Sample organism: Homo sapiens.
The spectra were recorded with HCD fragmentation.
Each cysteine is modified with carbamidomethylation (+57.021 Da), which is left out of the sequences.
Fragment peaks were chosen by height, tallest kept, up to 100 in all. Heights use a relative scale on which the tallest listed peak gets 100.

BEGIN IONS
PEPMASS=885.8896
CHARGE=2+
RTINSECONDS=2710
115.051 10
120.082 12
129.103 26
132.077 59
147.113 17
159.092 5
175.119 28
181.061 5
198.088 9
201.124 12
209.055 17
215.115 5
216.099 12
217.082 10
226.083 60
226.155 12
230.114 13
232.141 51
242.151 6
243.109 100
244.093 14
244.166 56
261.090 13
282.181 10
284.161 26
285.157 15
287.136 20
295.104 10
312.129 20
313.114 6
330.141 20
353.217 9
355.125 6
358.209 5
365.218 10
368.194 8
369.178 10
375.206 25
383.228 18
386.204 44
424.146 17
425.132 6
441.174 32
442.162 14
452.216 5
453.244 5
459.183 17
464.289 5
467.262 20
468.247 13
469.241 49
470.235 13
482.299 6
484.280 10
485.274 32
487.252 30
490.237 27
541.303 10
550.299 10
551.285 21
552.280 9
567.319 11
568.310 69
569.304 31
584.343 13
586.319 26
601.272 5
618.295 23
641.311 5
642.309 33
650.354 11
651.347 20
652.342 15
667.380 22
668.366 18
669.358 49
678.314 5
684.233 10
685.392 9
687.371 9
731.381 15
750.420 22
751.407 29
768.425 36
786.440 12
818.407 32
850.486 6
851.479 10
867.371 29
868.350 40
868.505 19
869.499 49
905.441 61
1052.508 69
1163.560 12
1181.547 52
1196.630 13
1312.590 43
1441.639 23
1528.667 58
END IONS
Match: NQSEMEFSSLQDMPK
Match probability: 0.99
Not ruled out: -
Modified residues: none | Calculated mass: 1769.7600 Da | Error: +2.6 ppm | Neutral mass: 1769.765 Da | Residues the ladder does not order: N1-Q2
Labelled peaks:
- immonium F, 120.082
- y1-H2O, 129.103
- y1, 147.113
- a2, 215.115
- b2-NH3, 226.083
- y2-H2O, 226.155
- b2, 243.109
- y2, 244.166
- b3-H2O, 312.129
- b3-NH3, 313.114
- b3, 330.141
- y3, 375.206
- b4-H2O, 441.174
- b4-NH3, 442.162
- b4, 459.183
- y4, 490.237
- y5-NH3, 601.272
- y5, 618.295
- y6, 731.381
- y7, 818.407
- y8, 905.441
- y9, 1052.508
- y10, 1181.547
- y11, 1312.590
- y12, 1441.639
- y13, 1528.667